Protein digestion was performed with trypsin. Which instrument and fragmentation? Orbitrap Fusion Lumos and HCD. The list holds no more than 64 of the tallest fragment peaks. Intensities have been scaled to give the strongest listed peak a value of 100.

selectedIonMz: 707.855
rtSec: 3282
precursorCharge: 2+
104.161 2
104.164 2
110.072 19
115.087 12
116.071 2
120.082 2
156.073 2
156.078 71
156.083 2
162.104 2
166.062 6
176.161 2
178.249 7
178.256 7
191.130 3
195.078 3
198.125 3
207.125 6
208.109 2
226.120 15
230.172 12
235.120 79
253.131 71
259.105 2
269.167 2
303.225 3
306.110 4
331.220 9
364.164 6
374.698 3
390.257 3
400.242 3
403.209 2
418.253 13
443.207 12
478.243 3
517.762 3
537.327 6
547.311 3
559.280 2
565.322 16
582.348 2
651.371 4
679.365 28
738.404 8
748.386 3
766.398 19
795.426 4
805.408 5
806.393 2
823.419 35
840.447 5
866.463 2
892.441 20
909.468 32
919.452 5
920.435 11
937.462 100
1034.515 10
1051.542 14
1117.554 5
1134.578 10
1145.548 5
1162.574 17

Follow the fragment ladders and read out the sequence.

From precursor m/z 707.855 and charge 2+, the neutral mass comes to 1413.695 Da.

Start at 19.018 (water plus a proton) and follow the y series from the C-terminus:
y1 156.078: +137.060 = H
y2 253.131: +97.053 = P
y4 478.243: +225.112 = possibly P + Q
The last y ion falls 936.46 short of MH+, which corresponds to residues left unassigned

Reading from the N-terminal end, the b series starts at a proton (1.007):
b1 331.220: +330.213 = T with the terminal +229.16
b2 418.253: +87.033 = S
b3 565.322: +147.069 = F
b4 679.365: +114.043 = N
b5 766.398: +87.033 = S
b6 823.419: +57.021 = G
b7 937.462: +114.043 = N
b8 1034.515: +97.053 = P
b9 1162.574: +128.059 = Q
Remainder from the last b ion to MH+ minus water: 234.12 = possibly A + Y, or F + S, or H + P

The match is the peptide [+229.1629]-TSFNSGNPQPH. Its calculated mass is 1413.684 Da.

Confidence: 99%
Ion assignments:
ion	m/z
H immonium	110.072
F immonium	120.082
y_1	156.078
internal PQ-CO	198.125
internal PQ	226.120
cleaved tag	230.172
y_2-H2O	235.120
y_2	253.131
internal NSG	259.105
a_1	303.225
b_1	331.220
y_3-NH3	364.164
a_2	390.257
b_2-H2O	400.242
b_2	418.253
y_4	478.243
a_3	537.327
b_3-H2O	547.311
b_3	565.322
a_4	651.371
b_4	679.365
a_5	738.404
b_5-H2O	748.386
b_5	766.398
a_6	795.426
b_6-H2O	805.408
b_6-NH3	806.393
b_6	823.419
a_7	909.468
b_7-H2O	919.452
b_7-NH3	920.435
b_7	937.462
b_8	1034.515
a_9	1134.578
b_9-NH3	1145.548
b_9	1162.574